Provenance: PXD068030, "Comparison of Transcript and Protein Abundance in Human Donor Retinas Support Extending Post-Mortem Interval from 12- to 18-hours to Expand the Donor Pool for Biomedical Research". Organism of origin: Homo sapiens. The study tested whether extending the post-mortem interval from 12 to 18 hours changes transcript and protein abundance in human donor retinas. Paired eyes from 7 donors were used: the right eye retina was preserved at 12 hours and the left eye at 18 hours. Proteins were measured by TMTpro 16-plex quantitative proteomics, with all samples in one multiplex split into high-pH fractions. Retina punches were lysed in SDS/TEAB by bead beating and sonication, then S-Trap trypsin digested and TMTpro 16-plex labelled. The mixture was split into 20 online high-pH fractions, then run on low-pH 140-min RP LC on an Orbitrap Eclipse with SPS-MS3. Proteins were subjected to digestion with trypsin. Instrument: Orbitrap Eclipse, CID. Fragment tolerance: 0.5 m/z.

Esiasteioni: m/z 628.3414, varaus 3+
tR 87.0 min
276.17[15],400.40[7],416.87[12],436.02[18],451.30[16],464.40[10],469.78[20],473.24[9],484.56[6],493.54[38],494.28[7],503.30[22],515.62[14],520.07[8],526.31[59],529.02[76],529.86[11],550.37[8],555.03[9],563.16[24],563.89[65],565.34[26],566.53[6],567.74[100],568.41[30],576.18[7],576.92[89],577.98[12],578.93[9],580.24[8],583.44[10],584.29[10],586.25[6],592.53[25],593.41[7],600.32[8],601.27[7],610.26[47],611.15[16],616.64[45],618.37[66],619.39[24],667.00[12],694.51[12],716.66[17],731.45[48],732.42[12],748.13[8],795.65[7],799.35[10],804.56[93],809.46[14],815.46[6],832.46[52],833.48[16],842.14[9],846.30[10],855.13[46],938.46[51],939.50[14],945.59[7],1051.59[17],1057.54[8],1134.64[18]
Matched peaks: y2 +TR (276.17), y4 +NL (503.30), y5 +D (618.37), y6 +L (731.45), y7 +T (832.46), y7++ (416.87), y8 +L (945.59), y8++ (473.24), b2 +(tmtpro)-LF (565.34), b3 +E (694.51), b4 +D (809.46), b5 +E (938.46), b6 +L (1051.59), b6++ (526.31), b7++ +T (576.92), b10++ +LDN (748.13), b11++ +L (804.56), b12++ +T (855.13), y5-H2O (600.32), y7-NH3 (815.46), y8-H2O++ (464.40), y9-NH3 (1057.54), y10-H2O++ (586.25), b7-H2O (1134.64), b7-H2O++ (567.74), b11-H2O++ (795.65), b2 iso1 (566.53), y5 iso1 (619.39), y6 iso1 (732.42), y7 iso1 (833.48), b5 iso1 (939.50)
Peptide: (tmtpro)-LFEDELTLDNLTR (0.99)
Elemental formula: C77[13C]7H136N18[15N]2O28
Monoisotopic mass: 1882.0008 Da
Intensity explained: 59%
Cleavages seen: 11 of 12
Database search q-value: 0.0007
Source protein: Mitochondrial proton/calcium exchanger protein (LETM1, O95202)
Location: 311-323
Order not fixed by the main ion series: L1-F2